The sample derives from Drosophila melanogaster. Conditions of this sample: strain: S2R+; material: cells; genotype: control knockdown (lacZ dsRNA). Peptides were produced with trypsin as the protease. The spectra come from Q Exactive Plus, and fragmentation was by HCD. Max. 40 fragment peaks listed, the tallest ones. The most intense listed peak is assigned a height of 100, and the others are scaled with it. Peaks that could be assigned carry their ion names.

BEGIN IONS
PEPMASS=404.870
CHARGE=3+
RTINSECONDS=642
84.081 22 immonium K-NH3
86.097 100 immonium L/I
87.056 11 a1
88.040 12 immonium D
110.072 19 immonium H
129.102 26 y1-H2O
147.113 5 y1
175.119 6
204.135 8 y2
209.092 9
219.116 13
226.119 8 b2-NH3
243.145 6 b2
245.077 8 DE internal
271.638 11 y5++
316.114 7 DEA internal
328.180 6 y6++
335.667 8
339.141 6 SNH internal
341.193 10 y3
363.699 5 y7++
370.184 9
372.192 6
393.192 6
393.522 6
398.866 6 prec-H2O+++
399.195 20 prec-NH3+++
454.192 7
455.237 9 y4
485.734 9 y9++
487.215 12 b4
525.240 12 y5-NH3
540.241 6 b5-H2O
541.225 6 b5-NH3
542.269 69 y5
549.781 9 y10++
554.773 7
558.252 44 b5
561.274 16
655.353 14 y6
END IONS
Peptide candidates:
  NKDEAISNHGK (99%)
Modified residues: none; Share of listed intensity explained: 84%; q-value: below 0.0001; Protein's organism: Drosophila melanogaster; Neutral mass: 1211.588 Da; Residues whose order the peaks leave open: D3-E4